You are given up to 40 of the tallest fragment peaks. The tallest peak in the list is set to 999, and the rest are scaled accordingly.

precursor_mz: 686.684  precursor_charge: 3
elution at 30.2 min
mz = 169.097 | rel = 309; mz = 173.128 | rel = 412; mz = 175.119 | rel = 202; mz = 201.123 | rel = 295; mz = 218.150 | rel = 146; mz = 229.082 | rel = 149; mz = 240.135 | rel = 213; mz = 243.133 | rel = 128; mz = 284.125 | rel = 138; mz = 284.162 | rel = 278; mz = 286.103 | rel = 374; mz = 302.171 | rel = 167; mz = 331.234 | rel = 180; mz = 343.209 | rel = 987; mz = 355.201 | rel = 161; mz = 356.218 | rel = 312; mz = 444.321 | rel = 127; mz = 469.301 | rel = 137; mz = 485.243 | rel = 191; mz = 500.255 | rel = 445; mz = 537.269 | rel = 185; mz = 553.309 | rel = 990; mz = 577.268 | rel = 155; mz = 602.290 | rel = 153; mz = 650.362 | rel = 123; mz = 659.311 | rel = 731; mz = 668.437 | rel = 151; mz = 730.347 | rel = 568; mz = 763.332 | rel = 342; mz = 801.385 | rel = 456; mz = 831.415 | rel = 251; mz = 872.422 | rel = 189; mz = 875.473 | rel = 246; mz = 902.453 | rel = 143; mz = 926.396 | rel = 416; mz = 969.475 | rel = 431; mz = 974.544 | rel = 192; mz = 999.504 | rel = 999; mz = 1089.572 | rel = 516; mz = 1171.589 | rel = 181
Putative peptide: IARPDPPAGVDPAAAGSGDPAR
Confidence: firm, 99%
Lower-ranked matches: n/a
Elemental formula: C87H140N28O30 | Monoisotopic mass: 2057.0290 Da | Matched intensity: 53% | Precursor neutral mass: 2057.030 Da | Order taken from the database: I1-D5, P7-G9, S17-D19, P20-A21
Peak assignments: 169.097: int PA, 175.119: y(1), 240.135: int PAA, 284.125: int DPA, 343.209: y(3), 485.243: y(11)++, 537.269: int PPAGVD, 553.309: b(5), 602.290: y(6), 650.362: b(6), 659.311: y(7), 730.347: y(8), 801.385: y(9), 872.422: y(10), 875.473: b(9), 969.475: y(11), 974.544: b(10), 1089.572: b(11)

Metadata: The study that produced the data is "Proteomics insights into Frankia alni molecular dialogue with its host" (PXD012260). The sample analysed here came from Frankia alni ACN14a. The sample: strain: ACN14a. Digestion of the proteins employed trypsin. The peptides were measured on Q Exactive.